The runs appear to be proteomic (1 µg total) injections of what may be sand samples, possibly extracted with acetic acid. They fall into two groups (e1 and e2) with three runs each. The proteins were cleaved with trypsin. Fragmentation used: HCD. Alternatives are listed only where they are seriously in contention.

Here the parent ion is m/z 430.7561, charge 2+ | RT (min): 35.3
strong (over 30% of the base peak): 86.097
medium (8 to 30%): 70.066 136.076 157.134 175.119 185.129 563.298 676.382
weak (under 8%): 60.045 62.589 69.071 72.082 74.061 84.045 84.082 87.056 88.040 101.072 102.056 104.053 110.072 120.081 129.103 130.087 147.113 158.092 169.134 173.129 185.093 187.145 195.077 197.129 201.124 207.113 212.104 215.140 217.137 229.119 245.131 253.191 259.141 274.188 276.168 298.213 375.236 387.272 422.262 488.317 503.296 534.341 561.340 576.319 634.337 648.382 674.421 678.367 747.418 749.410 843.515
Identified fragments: 175.119 y1 +R; 276.168 y2 +T; 375.236 y3 +V; 563.298 y5 +MG; 676.382 y6 +I; 747.418 y7 +A; 185.129 b2 +LA; 298.213 b3 +I; 158.092 y1-NH3; 259.141 y2-NH3; 157.134 a2; 173.129 int(VT-CO); 201.124 int(VT); 217.137 int(IM-CO); 245.131 int(IM); 72.082 imm V; 74.061 imm T; 86.097 imm L/I; 104.053 imm M
Top hit: LAIMGVTR
Conf.: confident
Other contenders: -
Error: +3.1 ppm
Explained intensity: 70%
Bonds covered: 6 of 7
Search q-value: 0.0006
Observed mass: 859.498 Da
Stretches of unproven order: M4-G5